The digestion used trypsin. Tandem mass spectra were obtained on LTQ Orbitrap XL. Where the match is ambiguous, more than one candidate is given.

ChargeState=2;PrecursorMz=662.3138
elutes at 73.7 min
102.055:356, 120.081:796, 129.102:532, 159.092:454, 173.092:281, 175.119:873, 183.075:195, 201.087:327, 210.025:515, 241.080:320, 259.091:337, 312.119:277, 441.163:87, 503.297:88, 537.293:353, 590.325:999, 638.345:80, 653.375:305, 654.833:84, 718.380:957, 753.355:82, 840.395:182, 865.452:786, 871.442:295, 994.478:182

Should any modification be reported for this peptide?
None.

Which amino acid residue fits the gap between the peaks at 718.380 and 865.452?
Gap 147.072: phenylalanine (F), residue mass 147.068.

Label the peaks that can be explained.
{"102.055": "a_1", "120.081": "imm. F", "173.092": "a_2", "175.119": "y_1", "183.075": "b_2-H2O", "201.087": "b_2", "241.080": "internal EE-H2O", "259.091": "internal EE", "312.119": "b_3-H2O", "441.163": "b_4-H2O", "503.297": "y_4", "590.325": "y_5", "718.380": "y_6", "865.452": "y_7"}

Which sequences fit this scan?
{"EAEEFQSSQIR": "99%"}